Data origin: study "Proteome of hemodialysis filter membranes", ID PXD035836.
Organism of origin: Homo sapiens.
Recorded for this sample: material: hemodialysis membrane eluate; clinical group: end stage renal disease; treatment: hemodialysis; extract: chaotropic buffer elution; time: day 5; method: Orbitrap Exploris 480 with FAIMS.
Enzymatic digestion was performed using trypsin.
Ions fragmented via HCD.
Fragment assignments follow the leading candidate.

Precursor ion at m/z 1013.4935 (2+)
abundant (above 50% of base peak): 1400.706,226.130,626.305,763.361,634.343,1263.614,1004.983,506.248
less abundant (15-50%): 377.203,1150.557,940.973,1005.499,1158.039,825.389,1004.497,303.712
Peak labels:
y12+: 1400.706
b6+: 626.305
b7+: 763.361
y5+: 634.343
y11+: 1263.614
precursor-NH3++: 1004.983
y4+: 506.248
y3+: 377.203
b15++: 825.389
precursor-H2O++: 1004.497
Candidate: FGQGVHHGLSEGWKETEK [good, 90%]
Modifications: none | Elemental formula: C90H132N26O28 | Calculated monoisotopic mass: 2024.9704 Da | Error: +1.0 ppm | Explained intensity: 67% | Source protein: Suprabasin (SBSN, Q6UWP8) | Organism: Homo sapiens | Precursor neutral mass: 2024.972 Da | Order not shown by the fragments: F1-H6, G8-W13, T16-K18